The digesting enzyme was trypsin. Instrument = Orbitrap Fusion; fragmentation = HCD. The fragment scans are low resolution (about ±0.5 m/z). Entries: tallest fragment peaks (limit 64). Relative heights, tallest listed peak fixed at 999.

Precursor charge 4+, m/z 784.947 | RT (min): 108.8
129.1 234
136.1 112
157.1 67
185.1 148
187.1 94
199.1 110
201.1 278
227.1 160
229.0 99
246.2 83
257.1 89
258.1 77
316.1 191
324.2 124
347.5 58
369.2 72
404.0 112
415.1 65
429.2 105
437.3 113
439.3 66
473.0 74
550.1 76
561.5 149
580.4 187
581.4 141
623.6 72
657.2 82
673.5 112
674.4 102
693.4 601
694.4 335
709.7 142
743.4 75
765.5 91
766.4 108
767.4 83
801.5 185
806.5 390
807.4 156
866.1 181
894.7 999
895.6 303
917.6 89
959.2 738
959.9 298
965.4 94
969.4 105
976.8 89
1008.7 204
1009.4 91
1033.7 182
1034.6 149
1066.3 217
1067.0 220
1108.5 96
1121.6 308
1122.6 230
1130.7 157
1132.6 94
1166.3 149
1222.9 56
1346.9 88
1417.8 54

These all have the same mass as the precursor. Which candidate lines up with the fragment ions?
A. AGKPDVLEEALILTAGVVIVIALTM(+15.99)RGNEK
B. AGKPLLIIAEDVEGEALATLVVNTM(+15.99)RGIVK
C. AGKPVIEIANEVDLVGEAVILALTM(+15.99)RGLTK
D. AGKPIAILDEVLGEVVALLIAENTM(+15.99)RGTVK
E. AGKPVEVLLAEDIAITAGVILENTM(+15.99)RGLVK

Best fit: B
The number of matched b and y ions is 4 for A, 30 for B, 9 for C, 15 for D and 8 for E.

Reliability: 0.99
Peaks accounted for: 229.0 is a(3)+ or y(2)-NH3+, 246.2 is y(2)+, 257.1 is b(3)+, 347.5 is b(7)++, 404.0 is b(8)++, 561.5 is b(11)++, 580.4 is b(6)+, 623.6 is y(11)++, 693.4 is b(7)+, 694.4 is b(7)+ isotope, 709.7 is y(13)++, 801.5 is y(15)++, 806.5 is b(8)+, 807.4 is b(8)+ isotope, 866.1 is y(16)++, 894.7 is y(17)++, 917.6 is y(8)-NH3+, 959.2 is y(18)++, 1008.7 is y(19)++, 1033.7 is y(9)+, 1034.6 is y(9)+ isotope, 1066.3 is y(20)++, 1121.6 is b(11)+, 1122.6 is b(11)+ isotope, 1130.7 is y(21)++, 1132.6 is y(10)+, 1166.3 is y(22)++, 1222.9 is y(23)++, 1346.9 is y(12)+, 1417.8 is y(13)+